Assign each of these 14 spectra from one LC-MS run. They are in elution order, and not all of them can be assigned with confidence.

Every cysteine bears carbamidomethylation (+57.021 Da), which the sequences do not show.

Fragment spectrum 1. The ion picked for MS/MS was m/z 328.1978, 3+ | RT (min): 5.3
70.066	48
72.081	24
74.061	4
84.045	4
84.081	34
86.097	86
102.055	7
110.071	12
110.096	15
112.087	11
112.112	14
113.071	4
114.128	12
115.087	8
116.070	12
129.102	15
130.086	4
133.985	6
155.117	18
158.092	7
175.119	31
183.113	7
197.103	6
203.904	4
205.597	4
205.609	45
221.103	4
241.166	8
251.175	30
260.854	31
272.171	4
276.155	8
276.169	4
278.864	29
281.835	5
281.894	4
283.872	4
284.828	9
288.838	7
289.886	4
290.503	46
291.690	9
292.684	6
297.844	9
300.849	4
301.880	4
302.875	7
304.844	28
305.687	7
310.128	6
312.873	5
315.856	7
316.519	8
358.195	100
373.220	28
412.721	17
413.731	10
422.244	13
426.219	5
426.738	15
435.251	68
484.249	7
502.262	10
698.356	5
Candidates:
#1 [Delta:H(2)C(2)]-LKGREPTR (confidence 80%)
#2 anything else (confidence 20%)
Peak identities:
175.119  y1
276.169  y2
373.220  y3
502.262  y4
358.195  y6++
422.244  y7++
241.166  b4++
305.687  b5++
158.092  y1-NH3
484.249  y4-H2O
698.356  y6-NH3
413.731  y7-NH3++
251.175  b2-NH3
112.112  a1
70.066  P immonium
74.061  T immonium
84.045  E-H2O immonium
84.081  K-NH3 immonium
86.097  L/I immonium
102.055  E immonium
112.087  R-NH3 immonium

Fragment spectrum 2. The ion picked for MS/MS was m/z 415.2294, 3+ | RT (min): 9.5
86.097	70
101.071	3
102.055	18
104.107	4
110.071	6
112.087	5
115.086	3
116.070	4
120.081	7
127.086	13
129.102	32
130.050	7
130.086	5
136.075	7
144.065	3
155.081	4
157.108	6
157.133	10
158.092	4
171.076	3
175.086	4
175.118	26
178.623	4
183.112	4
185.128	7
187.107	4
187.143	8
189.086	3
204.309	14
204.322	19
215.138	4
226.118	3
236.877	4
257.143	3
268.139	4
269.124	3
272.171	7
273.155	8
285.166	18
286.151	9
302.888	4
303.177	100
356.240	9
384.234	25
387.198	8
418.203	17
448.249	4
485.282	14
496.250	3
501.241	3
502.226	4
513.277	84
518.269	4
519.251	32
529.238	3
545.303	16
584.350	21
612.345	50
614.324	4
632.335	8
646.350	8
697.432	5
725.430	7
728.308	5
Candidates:
#1 RQVEVLTN[Deamidated]QR (confidence 98%)
Peak identities:
175.118  y1
303.177  y2
418.203  y3
519.251  y4
632.335  y5
285.166  b2
384.234  b3
513.277  b4
257.143  b4++
612.345  b5
725.430  b6
157.108  y1-H2O
158.092  y1-NH3
286.151  y2-NH3
501.241  y4-H2O
502.226  y4-NH3
614.324  y5-H2O
268.139  b2-NH3
496.250  b4-NH3
356.240  a3
485.282  a4
584.350  a5
697.432  a6
187.143  int LT-CO
215.138  int LT
86.097  L/I immonium
101.071  Q immonium
102.055  E immonium
112.087  R-NH3 immonium

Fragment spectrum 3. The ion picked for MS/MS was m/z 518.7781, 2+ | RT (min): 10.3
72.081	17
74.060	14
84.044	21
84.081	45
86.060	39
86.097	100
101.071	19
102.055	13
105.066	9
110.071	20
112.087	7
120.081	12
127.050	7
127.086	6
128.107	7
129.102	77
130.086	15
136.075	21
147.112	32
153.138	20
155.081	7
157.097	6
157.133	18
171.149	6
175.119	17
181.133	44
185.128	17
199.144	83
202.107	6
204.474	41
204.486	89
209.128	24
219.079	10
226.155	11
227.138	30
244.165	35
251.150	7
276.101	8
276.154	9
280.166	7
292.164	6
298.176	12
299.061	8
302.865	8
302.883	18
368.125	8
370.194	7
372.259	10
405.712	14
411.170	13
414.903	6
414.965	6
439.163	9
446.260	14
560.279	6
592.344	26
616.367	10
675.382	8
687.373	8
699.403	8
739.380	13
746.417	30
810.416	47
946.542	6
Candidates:
#1 [Acetyl]-ALAM[Oxidation]GYKPK (confidence 70%)
#2 anything else (confidence 30%)
Peak identities:
147.112  y1
244.165  y2
372.259  y3
592.344  y5
739.380  y6
370.194  y6++
810.416  y7
405.712  y7++
227.138  b2
298.176  b3
129.102  y1-H2O
130.086  y1-NH3
226.155  y2-H2O
675.382  y6-CH4SO
746.417  y7-CH4SO
209.128  b2-H2O
280.166  b3-H2O
86.060  a1
199.144  a2
157.133  int LA-CO
185.128  int LA
219.079  int AM[Oxidation]
276.101  int AM[Oxidation]G
292.164  int YK
368.125  int M[Oxidation]GY
439.163  int AM[Oxidation]GY
84.081  K-NH3 immonium
86.097  L/I immonium
136.075  Y immonium

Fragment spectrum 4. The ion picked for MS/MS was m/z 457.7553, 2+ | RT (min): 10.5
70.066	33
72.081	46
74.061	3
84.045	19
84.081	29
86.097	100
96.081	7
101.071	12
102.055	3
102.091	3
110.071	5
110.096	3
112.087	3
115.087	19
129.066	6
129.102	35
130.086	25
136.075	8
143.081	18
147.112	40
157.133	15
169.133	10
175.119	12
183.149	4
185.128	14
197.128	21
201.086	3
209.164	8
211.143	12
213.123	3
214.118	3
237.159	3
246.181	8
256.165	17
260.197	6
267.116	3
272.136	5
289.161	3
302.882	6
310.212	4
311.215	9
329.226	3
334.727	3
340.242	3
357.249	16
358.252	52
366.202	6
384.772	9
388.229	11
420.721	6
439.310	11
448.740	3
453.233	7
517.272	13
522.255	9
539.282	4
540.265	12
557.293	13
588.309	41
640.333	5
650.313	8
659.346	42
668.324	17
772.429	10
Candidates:
#1 AALAAEVNR (confidence 99%)
Peak identities:
175.119  y1
289.161  y2
388.229  y3
517.272  y4
588.309  y5
659.346  y6
772.429  y7
143.081  b2
256.165  b3
272.136  y2-NH3
115.087  a2
72.081  V immonium
84.045  E-H2O immonium
86.097  L/I immonium
102.055  E immonium
112.087  R-NH3 immonium

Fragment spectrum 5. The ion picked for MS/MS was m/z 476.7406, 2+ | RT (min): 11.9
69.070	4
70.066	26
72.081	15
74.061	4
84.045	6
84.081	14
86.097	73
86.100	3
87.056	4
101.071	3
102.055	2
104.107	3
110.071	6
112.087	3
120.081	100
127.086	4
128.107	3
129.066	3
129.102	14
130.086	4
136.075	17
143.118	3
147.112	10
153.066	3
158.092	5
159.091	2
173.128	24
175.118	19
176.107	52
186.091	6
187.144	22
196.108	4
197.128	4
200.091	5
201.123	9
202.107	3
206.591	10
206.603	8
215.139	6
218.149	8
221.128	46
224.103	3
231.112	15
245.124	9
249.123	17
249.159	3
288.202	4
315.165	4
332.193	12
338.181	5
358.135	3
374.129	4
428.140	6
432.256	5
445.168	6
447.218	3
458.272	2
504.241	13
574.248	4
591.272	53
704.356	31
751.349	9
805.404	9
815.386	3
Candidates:
#1 FTISGDNAK (confidence 75%)
#2 anything else (confidence 25%)
Peak identities:
147.112  y1
218.149  y2
332.193  y3
447.218  y4
504.241  y5
591.272  y6
704.356  y7
805.404  y8
249.123  b2
129.102  y1-H2O
130.086  y1-NH3
201.123  y2-NH3
315.165  y3-NH3
574.248  y6-NH3
231.112  b2-H2O
221.128  a2
187.144  int TI-CO
197.128  int TI-H2O
215.139  int TI
358.135  int GDNA
374.129  int SGDN
74.061  T immonium
84.081  K-NH3 immonium
86.097  L/I immonium
87.056  N immonium
120.081  F immonium

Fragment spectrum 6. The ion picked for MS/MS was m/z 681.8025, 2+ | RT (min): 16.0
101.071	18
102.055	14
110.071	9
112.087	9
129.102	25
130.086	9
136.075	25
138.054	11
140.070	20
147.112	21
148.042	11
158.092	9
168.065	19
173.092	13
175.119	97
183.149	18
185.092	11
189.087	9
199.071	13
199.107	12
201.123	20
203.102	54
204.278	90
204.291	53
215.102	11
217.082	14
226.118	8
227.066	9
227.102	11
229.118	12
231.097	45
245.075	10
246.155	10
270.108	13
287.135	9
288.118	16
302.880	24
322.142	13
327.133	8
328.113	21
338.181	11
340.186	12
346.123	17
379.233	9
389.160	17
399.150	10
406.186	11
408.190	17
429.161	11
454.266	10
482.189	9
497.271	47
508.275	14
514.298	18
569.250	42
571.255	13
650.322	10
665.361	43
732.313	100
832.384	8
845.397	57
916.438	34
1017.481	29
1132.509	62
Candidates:
#1 SE[Methyl]DTALYYCAR (confidence 45%)
#2 SE[Methyl]DTAIYYCAR (confidence 45%)
#3 anything else (confidence 10%)
Peak identities for the leading candidate:
175.119  y1
246.155  y2
406.186  y3
569.250  y4
732.313  y5
845.397  y6
916.438  y7
1017.481  y8
1132.509  y9
231.097  b2
346.123  b3
158.092  y1-NH3
389.160  y3-NH3
328.113  b3-H2O
429.161  b4-H2O
203.102  a2
173.092  int TA
189.087  int DT-CO
199.071  int DT-H2O
217.082  int DT
270.108  int DTA-H2O
288.118  int DTA
327.133  int YY
112.087  R-NH3 immonium
136.075  Y immonium

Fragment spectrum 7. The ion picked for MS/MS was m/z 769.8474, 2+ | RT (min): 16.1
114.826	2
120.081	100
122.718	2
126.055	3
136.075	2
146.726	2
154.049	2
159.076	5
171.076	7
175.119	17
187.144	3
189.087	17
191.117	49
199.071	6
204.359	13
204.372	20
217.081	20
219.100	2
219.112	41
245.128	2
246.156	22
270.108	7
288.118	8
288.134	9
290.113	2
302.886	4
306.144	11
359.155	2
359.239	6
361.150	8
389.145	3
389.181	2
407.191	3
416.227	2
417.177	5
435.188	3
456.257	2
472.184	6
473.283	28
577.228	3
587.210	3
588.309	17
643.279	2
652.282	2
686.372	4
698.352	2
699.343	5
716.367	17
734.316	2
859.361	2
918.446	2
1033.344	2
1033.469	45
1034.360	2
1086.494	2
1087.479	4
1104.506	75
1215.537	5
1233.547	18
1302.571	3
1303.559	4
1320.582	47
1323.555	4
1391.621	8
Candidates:
#1 FASEAN[Ammonia-loss]GYQDNIAR (confidence 75%)
#2 anything else (confidence 25%)
Peak identities:
175.119  y1
246.156  y2
359.239  y3
473.283  y4
588.309  y5
716.367  y6
1033.469  y9
1104.506  y10
1233.547  y11
1320.582  y12
1391.621  y13
219.112  b2
306.144  b3
435.188  b4
456.257  y4-NH3
698.352  y6-H2O
699.343  y6-NH3
918.446  y8-H2O
1086.494  y10-H2O
1087.479  y10-NH3
1215.537  y11-H2O
1302.571  y12-H2O
1303.559  y12-NH3
652.282  y12-NH3++
288.134  b3-H2O
417.177  b4-H2O
191.117  a2
407.191  a4
159.076  int AS
189.087  int SE-CO
199.071  int SE-H2O
217.081  int SE
270.108  int ASE-H2O
288.118  int ASE
359.155  int ASEA
389.145  int AN[Ammonia-loss]GY
120.081  F immonium
136.075  Y immonium

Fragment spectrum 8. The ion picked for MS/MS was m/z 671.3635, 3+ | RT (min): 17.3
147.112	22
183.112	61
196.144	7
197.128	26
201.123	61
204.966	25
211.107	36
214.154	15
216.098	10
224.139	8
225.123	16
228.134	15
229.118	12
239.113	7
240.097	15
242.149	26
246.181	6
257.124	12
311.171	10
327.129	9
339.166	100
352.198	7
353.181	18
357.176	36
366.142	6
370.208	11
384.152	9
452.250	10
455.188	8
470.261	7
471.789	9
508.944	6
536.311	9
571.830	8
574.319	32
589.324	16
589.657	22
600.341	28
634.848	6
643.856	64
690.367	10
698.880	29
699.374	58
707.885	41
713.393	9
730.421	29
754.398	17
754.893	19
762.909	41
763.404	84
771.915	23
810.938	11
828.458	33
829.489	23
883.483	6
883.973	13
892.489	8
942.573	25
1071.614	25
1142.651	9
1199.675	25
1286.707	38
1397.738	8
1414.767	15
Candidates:
#1 QVQLQQSGAELVRPGSSVK selected as M+1 (confidence 90%)
Peak identities:
147.112  y1
246.181  y2
574.319  y6
730.421  y7
829.489  y8
942.573  y9
471.789  y9++
1071.614  y10
536.311  y10++
1142.651  y11
571.830  y11++
1199.675  y12
600.341  y12++
1286.707  y13
643.856  y13++
1414.767  y14
707.885  y14++
771.915  y15++
828.458  y16++
892.489  y17++
228.134  b2
713.393  y7-NH3
634.848  y13-H2O++
1397.738  y14-NH3
698.880  y14-H2O++
699.374  y14-NH3++
762.909  y15-H2O++
763.404  y15-NH3++
883.483  y17-H2O++
883.973  y17-NH3++
211.107  b2-NH3
339.166  b3-NH3
452.250  b4-NH3
214.154  int QL-CO
216.098  int QS
242.149  int QL
257.124  int QQ
370.208  int QLQ

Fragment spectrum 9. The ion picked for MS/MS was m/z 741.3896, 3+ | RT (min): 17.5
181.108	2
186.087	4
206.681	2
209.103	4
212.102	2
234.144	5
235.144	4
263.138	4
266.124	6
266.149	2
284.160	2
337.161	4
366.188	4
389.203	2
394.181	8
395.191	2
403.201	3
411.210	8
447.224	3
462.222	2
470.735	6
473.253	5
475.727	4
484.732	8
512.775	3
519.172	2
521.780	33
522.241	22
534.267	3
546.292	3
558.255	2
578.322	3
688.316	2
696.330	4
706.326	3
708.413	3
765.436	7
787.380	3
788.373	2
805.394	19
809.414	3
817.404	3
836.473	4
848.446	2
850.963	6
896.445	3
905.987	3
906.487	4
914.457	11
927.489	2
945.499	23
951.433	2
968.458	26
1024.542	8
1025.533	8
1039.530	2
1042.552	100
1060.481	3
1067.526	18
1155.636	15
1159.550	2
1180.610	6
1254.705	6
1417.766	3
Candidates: none found

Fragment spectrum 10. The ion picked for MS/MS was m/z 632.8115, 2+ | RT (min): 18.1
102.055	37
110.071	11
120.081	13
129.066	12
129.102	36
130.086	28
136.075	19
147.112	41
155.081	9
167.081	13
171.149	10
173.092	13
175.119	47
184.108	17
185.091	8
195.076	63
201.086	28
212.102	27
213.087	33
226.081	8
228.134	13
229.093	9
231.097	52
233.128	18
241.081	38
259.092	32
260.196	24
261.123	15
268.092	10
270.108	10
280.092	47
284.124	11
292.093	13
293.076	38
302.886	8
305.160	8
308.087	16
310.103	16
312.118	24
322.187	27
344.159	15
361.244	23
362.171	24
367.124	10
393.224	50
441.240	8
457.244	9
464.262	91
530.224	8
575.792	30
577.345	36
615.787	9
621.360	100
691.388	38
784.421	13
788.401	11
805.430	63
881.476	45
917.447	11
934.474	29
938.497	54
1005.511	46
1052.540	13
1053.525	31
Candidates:
#1 NPN[Deamidated]GPYPYTLK (confidence 98%)
Peak identities:
147.112  y1
260.196  y2
361.244  y3
621.360  y5
784.421  y6
881.476  y7
441.240  y7++
938.497  y8
1053.525  y9
575.792  y10++
212.102  b2
129.102  y1-H2O
130.086  y1-NH3
195.076  b2-NH3
310.103  b3-NH3
367.124  b4-NH3
184.108  a2
270.108  int PN[Deamidated]G
344.159  int PYT-H2O
362.171  int PYT
530.224  int PN[Deamidated]GPY
136.075  Y immonium

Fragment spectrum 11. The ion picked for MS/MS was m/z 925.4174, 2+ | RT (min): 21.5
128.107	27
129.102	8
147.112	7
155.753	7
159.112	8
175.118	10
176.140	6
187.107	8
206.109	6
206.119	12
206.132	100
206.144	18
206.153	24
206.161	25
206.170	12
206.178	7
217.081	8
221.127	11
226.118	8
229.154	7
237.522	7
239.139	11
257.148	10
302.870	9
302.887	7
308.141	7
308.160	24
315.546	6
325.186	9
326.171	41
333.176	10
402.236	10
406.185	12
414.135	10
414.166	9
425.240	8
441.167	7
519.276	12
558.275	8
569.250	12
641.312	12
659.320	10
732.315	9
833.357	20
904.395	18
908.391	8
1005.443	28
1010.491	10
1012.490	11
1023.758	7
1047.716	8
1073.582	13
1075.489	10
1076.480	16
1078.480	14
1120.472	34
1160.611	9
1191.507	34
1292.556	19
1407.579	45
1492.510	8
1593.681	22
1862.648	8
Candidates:
#1 [Acetyl]-ITSVDTADTATYYCAR (confidence 85%)
#2 anything else (confidence 15%)
Peak identities:
175.118  y1
406.185  y3
569.250  y4
732.315  y5
833.357  y6
904.395  y7
1005.443  y8
1120.472  y9
1191.507  y10
1292.556  y11
1407.579  y12
1593.681  y14
257.148  b2
558.275  b5
659.320  b6
239.139  b2-H2O
326.171  b3-H2O
425.240  b4-H2O
641.312  b6-H2O
128.107  a1
229.154  a2
159.112  int SV-CO
187.107  int SV
217.081  int DT

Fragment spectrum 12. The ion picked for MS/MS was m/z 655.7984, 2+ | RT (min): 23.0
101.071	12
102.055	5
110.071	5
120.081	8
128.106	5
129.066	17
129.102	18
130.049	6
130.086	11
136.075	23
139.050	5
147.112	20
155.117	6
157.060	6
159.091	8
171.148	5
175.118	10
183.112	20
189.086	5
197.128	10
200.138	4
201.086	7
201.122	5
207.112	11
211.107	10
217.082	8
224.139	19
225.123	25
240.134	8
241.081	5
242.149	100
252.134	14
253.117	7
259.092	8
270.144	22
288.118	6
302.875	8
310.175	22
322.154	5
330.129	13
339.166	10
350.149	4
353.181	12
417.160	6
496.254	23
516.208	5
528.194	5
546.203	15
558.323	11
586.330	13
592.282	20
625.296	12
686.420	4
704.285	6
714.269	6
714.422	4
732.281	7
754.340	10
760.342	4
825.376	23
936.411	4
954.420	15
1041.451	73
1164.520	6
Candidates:
#1 [Acetyl]-NISEAEEWYK (confidence 80%)
#2 anything else (confidence 20%)
Peak identities:
147.112  y1
310.175  y2
496.254  y3
625.296  y4
754.340  y5
825.376  y6
954.420  y7
1041.451  y8
157.060  b1
270.144  b2
129.102  y1-H2O
130.086  y1-NH3
936.411  y7-H2O
252.134  b2-H2O
253.117  b2-NH3
339.166  b3-H2O
129.066  a1
242.149  a2
183.112  int IS-H2O
189.086  int SE-CO
201.086  int EA
201.122  int IS
217.082  int SE
241.081  int EE-H2O
259.092  int EE
288.118  int SEA
322.154  int WY-CO
330.129  int EAE
350.149  int WY
417.160  int SEAE
516.208  int AEEW
102.055  E immonium
136.075  Y immonium
159.091  W immonium

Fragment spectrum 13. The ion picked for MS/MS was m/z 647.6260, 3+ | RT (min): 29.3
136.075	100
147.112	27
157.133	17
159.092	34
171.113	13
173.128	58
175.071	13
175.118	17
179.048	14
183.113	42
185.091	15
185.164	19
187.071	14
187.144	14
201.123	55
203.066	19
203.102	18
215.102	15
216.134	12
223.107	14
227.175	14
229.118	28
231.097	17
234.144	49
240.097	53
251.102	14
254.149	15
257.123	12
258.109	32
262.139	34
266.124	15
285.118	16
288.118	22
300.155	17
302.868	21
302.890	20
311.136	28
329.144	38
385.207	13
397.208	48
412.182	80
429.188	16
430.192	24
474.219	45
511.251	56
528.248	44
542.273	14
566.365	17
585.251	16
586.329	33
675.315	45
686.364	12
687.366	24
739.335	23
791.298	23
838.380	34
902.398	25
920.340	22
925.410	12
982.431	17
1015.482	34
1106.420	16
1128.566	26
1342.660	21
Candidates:
#1 [Acetyl]-NTATVLDSDGSYFMYSK (confidence 90%)
Peak identities:
147.112  y1
234.144  y2
397.208  y3
528.248  y4
675.315  y5
838.380  y6
925.410  y7
982.431  y8
258.109  b2
329.144  b3
430.192  b4
216.134  y2-H2O
240.097  b2-H2O
311.136  b3-H2O
412.182  b4-H2O
511.251  b5-H2O
173.128  int TV-CO
175.071  int DS-CO
183.113  int TV-H2O
201.123  int TV
203.066  int DS
223.107  int SY-CO
229.118  int LD
251.102  int SY
136.075  Y immonium

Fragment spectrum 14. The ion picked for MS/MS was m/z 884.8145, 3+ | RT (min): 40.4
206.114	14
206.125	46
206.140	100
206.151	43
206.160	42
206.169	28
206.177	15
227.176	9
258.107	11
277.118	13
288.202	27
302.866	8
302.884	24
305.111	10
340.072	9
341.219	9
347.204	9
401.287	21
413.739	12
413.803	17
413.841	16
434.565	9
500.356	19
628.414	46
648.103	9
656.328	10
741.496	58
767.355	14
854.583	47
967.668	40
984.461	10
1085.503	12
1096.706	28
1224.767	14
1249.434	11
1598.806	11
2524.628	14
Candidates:
#1 SAGPEETLQATGPTSQELLLQVLLR selected as M+1 (confidence 90%)
Peak identities:
288.202  y2
401.287  y3
500.356  y4
628.414  y5
741.496  y6
854.583  y7
967.668  y8
1096.706  y9
1224.767  y10
984.461  b10
1085.503  b11
767.355  b8-H2O
227.176  int LL
258.107  int QE
341.219  int LQV
656.328  int PTSQEL

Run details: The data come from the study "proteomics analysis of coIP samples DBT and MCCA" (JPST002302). The sample was sourced from Mus musculus. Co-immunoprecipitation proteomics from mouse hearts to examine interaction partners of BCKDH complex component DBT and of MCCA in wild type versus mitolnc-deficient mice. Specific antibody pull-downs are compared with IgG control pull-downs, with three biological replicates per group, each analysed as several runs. Conditions of this sample: genotype: wild type; treatment: IgG control pull-down. Cleaved with trypsin. Spectra from Q Exactive, fragmentation method HCD.